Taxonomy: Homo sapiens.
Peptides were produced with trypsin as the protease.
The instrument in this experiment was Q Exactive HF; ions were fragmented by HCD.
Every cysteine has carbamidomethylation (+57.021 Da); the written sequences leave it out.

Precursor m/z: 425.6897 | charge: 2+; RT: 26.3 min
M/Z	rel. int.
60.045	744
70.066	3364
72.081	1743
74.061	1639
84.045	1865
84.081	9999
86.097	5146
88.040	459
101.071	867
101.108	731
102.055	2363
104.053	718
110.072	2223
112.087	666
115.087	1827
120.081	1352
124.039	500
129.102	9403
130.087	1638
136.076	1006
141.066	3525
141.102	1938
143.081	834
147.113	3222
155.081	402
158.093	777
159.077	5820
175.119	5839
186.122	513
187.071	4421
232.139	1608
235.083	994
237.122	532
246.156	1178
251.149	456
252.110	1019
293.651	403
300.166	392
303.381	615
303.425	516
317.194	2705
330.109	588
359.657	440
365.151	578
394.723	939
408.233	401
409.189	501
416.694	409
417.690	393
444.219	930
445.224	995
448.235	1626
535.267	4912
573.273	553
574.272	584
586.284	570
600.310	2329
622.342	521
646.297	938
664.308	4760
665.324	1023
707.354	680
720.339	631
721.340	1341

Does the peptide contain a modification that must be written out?
No reportable modification.

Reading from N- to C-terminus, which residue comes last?
R = arginine.

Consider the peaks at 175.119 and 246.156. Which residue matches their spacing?
A residue mass of 71.037, that of alanine (A), matches the observed gap of 71.037.

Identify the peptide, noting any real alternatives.
GEESMAAR
Confidence: confident

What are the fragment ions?
- imm. S, 60.05
- imm. E-H2O, 84.05
- imm. E, 102.06
- imm. M, 104.05
- imm. R-NH3, 112.09
- y1-NH3, 158.09
- a2, 159.08
- y1, 175.12
- b2, 187.07
- y2, 246.16
- y3-NH3, 300.17
- y3, 317.19
- y4, 448.24
- y5, 535.27
- y6-H2O, 646.30
- y6, 664.31

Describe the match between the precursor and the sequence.
The expected m/z is 425.6898, making the error -0.3 ppm.

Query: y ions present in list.
y1, y2, y3, y4, y5 and y6.

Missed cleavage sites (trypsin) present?
Missed cleavages: none.